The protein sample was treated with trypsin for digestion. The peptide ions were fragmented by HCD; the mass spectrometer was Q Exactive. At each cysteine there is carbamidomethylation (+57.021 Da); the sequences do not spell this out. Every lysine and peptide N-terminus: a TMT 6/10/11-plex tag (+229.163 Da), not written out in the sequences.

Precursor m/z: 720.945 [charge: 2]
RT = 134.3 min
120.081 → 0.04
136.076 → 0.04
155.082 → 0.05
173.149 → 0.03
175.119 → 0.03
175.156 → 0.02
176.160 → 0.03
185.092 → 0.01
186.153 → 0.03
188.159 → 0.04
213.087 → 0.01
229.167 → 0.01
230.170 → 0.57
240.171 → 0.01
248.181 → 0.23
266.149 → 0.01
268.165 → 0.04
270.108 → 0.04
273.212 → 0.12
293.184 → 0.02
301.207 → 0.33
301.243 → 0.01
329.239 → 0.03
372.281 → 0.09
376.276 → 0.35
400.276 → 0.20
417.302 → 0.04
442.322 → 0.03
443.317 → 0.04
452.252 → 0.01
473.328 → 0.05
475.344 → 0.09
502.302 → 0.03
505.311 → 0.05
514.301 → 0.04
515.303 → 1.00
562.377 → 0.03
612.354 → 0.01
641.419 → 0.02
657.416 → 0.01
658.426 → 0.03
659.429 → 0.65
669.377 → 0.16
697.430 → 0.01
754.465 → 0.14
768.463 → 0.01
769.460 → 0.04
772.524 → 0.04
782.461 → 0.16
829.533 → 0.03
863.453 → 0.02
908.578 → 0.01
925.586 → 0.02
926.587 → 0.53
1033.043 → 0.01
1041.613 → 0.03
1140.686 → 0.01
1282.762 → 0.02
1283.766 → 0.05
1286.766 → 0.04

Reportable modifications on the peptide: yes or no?
Nope.

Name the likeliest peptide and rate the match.
AVDPGLPSVK (secure, 99%)

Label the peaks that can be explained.
m/z 155.082: int. PG
m/z 185.092: int. PS
m/z 213.087: int. DP
m/z 230.170: cleaved tag
m/z 268.165: int. PGL
m/z 270.108: int. DPG
m/z 273.212: a1
m/z 301.207: b1
m/z 372.281: a2
m/z 376.276: y1
m/z 400.276: b2
m/z 452.252: int. PGLPS
m/z 475.344: y2
m/z 515.303: b3
m/z 562.377: y3
m/z 612.354: b4
m/z 641.419: y4-H2O
m/z 659.429: y4
m/z 669.377: b5
m/z 754.465: a6
m/z 782.461: b6
m/z 829.533: y6
m/z 908.578: y7-H2O
m/z 926.587: y7
m/z 1041.613: y8
m/z 1140.686: y9

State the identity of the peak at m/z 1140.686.
The peak at m/z 1140.686 is y9: the last 9 residues (VDPGLPSVK), charge 1+.

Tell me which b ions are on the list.
b1, b2, b3, b4, b5 and b6.